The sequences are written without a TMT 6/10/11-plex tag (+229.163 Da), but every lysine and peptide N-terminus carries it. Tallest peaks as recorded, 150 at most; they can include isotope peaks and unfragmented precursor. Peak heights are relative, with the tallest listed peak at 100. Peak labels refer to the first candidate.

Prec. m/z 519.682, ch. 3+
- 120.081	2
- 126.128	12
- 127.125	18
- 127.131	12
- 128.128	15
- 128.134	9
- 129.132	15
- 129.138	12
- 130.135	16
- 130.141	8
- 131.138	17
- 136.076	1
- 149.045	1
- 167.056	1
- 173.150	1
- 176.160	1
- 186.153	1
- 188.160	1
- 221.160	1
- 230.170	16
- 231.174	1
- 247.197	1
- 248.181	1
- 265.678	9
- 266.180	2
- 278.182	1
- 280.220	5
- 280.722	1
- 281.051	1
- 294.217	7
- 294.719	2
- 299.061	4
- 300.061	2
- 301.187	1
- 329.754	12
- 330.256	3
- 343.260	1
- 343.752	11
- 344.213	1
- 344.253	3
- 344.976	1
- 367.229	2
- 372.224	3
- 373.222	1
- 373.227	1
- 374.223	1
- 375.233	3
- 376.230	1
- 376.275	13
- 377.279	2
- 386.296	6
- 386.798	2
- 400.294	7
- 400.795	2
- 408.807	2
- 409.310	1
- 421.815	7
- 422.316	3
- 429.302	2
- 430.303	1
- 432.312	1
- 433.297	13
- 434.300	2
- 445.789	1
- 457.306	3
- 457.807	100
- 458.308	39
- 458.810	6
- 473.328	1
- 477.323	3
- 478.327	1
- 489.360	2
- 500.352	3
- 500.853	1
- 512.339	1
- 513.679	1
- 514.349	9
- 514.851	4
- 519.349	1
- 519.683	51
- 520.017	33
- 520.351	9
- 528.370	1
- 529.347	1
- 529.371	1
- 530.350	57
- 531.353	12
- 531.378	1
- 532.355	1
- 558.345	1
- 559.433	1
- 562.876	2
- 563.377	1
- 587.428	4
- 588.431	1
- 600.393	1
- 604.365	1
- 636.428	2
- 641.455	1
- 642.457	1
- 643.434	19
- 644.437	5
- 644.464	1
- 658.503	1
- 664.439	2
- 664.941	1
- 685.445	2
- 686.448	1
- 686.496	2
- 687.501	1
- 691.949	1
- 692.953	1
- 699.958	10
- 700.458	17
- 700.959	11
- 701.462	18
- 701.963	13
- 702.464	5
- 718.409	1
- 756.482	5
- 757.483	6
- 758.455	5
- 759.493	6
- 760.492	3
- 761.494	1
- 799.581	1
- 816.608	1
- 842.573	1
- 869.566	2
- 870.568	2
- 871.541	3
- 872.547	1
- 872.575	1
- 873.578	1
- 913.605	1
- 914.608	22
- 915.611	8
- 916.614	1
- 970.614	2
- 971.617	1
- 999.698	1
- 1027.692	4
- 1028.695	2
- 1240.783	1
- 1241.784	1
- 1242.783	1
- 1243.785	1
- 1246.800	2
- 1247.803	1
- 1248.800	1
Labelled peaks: [(376.275, "y1"), (433.297, "y2"), (530.350, "y3"), (265.678, "y3(2+)"), (643.434, "y4"), (758.455, "y5"), (871.541, "y6"), (970.614, "y7"), (587.428, "b1"), (294.217, "b1(2+)"), (686.496, "b2"), (343.752, "b2(2+)"), (799.581, "b3"), (400.294, "b3(2+)"), (914.608, "b4"), (457.807, "b4(2+)"), (1027.692, "b5"), (514.349, "b5(2+)"), (562.876, "b6(2+)"), (512.339, "y3-H2O"), (559.433, "a1"), (658.503, "a2"), (999.698, "a5"), (513.679, "p-H2O(3+)"), (519.683, "p(3+)"), (230.170, "whole tag"), (126.128, "reporter ion"), (127.125, "reporter ion"), (127.131, "reporter ion"), (128.128, "reporter ion"), (128.134, "reporter ion"), (129.132, "reporter ion"), (129.138, "reporter ion"), (130.135, "reporter ion"), (130.141, "reporter ion"), (131.138, "reporter ion"), (231.174, "whole tag 13C"), (266.180, "y3(2+) 13C"), (294.719, "b1(2+) 13C"), (344.253, "b2(2+) 13C"), (377.279, "y1 13C"), (400.795, "b3(2+) 13C"), (434.300, "y2 13C"), (458.308, "b4(2+) 13C"), (458.810, "b4(2+) 13C2"), (514.851, "b5(2+) 13C"), (520.017, "p(3+) 13C"), (520.351, "p(3+) 13C2"), (531.353, "y3 13C"), (532.355, "y3 13C2"), (563.377, "b6(2+) 13C"), (588.431, "b1 13C"), (644.437, "y4 13C"), (687.501, "b2 13C"), (872.547, "y6 13C"), (915.611, "b4 13C"), (916.614, "b4 13C2"), (971.617, "y7 13C"), (1028.695, "b5 13C")]
ID: KVIDIPGK
Estimated probability: 99%
Molecular formula: C64[13C]12H132N13[15N]3O17 | Monoisotopic mass: 1556.0270 Da | Intensity explained: 74%

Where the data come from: Sample from Drosophila melanogaster. Conditions of this sample: run type: fraction series; strain: w1118; material: thorax (skeletal muscle), male; mixed conditions: age 1 week and 8 weeks; fraction: 8. Protease for the digest: trypsin. The mass spectrometer used was Orbitrap Fusion, with HCD as the fragmentation method.